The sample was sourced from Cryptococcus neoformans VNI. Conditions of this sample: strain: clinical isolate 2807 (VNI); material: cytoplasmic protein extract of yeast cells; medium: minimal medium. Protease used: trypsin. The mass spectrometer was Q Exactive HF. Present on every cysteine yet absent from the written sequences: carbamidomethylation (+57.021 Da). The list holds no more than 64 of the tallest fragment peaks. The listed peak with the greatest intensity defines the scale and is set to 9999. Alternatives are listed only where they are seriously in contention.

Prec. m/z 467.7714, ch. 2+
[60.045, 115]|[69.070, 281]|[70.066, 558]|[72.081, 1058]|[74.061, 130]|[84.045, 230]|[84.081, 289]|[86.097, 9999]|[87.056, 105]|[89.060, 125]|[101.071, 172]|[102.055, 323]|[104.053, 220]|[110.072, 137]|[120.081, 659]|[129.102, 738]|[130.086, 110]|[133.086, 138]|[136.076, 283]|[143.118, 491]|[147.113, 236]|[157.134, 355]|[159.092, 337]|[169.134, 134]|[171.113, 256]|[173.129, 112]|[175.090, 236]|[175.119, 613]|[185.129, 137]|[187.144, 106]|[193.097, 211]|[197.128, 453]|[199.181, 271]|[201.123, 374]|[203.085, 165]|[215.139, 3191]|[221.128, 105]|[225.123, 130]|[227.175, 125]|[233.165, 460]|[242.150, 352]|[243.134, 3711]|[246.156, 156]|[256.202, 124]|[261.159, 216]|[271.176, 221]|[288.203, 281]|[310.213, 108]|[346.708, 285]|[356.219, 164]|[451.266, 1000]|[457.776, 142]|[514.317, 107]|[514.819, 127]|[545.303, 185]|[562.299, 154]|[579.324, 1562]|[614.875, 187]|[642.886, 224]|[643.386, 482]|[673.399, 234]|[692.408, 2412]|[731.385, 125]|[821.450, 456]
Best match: IEIQYLR, 99%
Mods: none; Monoisotopic mass: 933.5284 Da; Explained intensity: 69%; Cleavages seen: 6 of 6; Organism: Cryptococcus neoformans
Peak labels: 175.12 [y1], 288.20 [y2], 451.27 [y3], 579.32 [y4], 692.41 [y5], 346.71 [y5^2+], 821.45 [y6], 243.13 [b2], 356.22 [b3], 271.18 [y2-NH3], 562.30 [y4-NH3], 225.12 [b2-H2O], 215.14 [a2], 242.15 [internal IQ], 84.05 [immonium E-H2O], 86.10 [immonium L/I], 101.07 [immonium Q], 102.06 [immonium E], 136.08 [immonium Y]